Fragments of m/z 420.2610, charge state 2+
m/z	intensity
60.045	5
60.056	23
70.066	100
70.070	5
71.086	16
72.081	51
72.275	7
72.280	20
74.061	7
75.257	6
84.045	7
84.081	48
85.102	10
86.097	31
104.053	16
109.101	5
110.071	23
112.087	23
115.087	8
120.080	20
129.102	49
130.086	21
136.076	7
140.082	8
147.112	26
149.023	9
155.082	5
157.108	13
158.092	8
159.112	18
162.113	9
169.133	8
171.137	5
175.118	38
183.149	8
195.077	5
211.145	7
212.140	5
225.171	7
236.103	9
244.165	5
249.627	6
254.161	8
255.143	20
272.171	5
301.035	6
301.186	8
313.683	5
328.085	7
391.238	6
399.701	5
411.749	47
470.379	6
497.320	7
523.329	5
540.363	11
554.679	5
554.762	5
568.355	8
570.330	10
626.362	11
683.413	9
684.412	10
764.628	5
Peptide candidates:
  RLVQAPR, probable
  RLANLPR, unlikely
The evidence is split between these peptides.
Modifications: none
Formula: C36H66N14O9
Monoisotopic mass: 838.5137 Da
Precursor mass error: -7.5 ppm
Intensity explained: 43%
Cleavages seen: 5 of 6
Protein match: Plasmid stabilization system (NITMOv2_1312, A0A0K2G9X1)
Location: 35-41
Species: Nitrospira moscoviensis
Precursor neutral mass: 838.507 Da
Residues whose order the peaks leave open: V3-Q4
Ion assignments for the leading candidate:
60.045	5	n/a
60.056	23	n/a
70.066	100	imm. P
70.070	5	n/a
71.086	16	n/a
72.081	51	imm. V
72.275	7	n/a
72.280	20	n/a
74.061	7	n/a
75.257	6	n/a
84.045	7	imm. Q-NH3
84.081	48	n/a
85.102	10	n/a
86.097	31	imm. L/I
104.053	16	n/a
109.101	5	n/a
110.071	23	n/a
112.087	23	imm. R-NH3
115.087	8	n/a
120.080	20	n/a
129.102	49	n/a
130.086	21	n/a
136.076	7	n/a
140.082	8	n/a
147.112	26	n/a
149.023	9	n/a
155.082	5	n/a
157.108	13	y1-H2O
158.092	8	y1-NH3
159.112	18	n/a
162.113	9	n/a
169.133	8	n/a
171.137	5	n/a
175.118	38	y1
183.149	8	n/a
195.077	5	n/a
211.145	7	n/a
212.140	5	n/a
225.171	7	n/a
236.103	9	n/a
244.165	5	n/a
249.627	6	n/a
254.161	8	y2-H2O
255.143	20	y2-NH3
272.171	5	y2
301.035	6	n/a
301.186	8	n/a
313.683	5	n/a
328.085	7	n/a
391.238	6	n/a
399.701	5	n/a
411.749	47	p-NH3^2
470.379	6	n/a
497.320	7	b4
523.329	5	n/a
540.363	11	a5
554.679	5	n/a
554.762	5	n/a
568.355	8	b5
570.330	10	y5
626.362	11	n/a
683.413	9	y6
684.412	10	n/a
764.628	5	n/a

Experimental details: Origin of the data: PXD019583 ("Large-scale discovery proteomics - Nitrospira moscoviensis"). Source species: Nitrospira moscoviensis. The digest was prepared with trypsin. Instrument | Q Exactive.